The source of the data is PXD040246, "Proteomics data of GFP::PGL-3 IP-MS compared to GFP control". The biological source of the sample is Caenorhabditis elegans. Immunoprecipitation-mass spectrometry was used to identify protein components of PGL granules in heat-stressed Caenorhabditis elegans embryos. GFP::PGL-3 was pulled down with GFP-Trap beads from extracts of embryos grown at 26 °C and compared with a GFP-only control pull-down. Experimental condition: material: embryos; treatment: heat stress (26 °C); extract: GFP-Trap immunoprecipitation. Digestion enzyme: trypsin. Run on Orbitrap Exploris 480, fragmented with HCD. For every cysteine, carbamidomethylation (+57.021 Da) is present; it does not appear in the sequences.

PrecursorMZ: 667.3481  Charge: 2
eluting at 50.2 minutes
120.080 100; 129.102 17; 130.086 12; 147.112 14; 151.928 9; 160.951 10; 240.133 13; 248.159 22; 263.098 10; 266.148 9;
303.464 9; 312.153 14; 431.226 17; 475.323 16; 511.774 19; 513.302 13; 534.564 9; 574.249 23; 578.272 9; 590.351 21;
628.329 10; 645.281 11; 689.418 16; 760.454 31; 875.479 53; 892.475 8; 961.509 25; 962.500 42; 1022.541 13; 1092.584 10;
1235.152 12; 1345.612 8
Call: (-17.03)-QSLFDAVDKVTK [very likely, 90%]
Mods: cyclisation to pyroglutamate on the N-terminus | Chemical formula: C60H96N14O20 | Theoretical neutral mass: 1332.6925 Da | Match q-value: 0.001 | From protein: proline--tRNA ligase (pars-1, Q22620) | Protein positions: 392-403 | Species: Caenorhabditis elegans | Neutral mass: 1332.682 Da
Assignments: 120.080 -> immonium F | 129.102 -> y1-18 | 130.086 -> y1-17 | 147.112 -> y1 | 248.159 -> y2 | 312.153 -> b3 | 475.323 -> y4 | 511.774 -> y9(2+) | 574.249 -> b5 | 590.351 -> y5 | 645.281 -> b6 | 689.418 -> y6 | 760.454 -> y7 | 875.479 -> y8 | 1022.541 -> y9